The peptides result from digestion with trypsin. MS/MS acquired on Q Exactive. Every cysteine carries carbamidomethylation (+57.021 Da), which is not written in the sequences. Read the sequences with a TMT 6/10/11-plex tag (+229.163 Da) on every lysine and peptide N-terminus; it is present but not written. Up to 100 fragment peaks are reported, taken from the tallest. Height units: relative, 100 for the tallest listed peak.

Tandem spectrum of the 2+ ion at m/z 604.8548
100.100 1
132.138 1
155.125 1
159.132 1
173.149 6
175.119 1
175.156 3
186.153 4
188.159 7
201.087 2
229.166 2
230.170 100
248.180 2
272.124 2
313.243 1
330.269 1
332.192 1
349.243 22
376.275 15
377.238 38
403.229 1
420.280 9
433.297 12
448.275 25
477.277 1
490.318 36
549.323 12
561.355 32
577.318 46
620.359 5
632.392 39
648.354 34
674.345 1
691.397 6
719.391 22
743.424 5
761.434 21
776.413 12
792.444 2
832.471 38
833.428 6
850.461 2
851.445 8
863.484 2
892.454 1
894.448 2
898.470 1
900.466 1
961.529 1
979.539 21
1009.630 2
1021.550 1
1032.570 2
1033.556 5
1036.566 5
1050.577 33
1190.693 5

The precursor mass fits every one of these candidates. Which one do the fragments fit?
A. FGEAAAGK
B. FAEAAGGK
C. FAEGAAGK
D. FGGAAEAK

Best fit: B
Compare the matched b and y ions: 6 for A, 14 for B, 10 for C and 4 for D.

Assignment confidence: confident
What each peak is:
| m/z | ion |
|---|---|
| 201.087 | internal-AE |
| 230.170 | intact tag |
| 272.124 | internal-AEA |
| 349.243 | a1 |
| 376.275 | y1 |
| 377.238 | b1 |
| 420.280 | a2 |
| 433.297 | y2 |
| 448.275 | b2 |
| 490.318 | y3 |
| 549.323 | a3 |
| 561.355 | y4 |
| 577.318 | b3 |
| 620.359 | a4 |
| 632.392 | y5 |
| 648.354 | b4 |
| 691.397 | a5 |
| 719.391 | b5 |
| 743.424 | y6-H2O |
| 761.434 | y6 |
| 776.413 | b6 |
| 832.471 | y7 |
| 833.428 | b7 |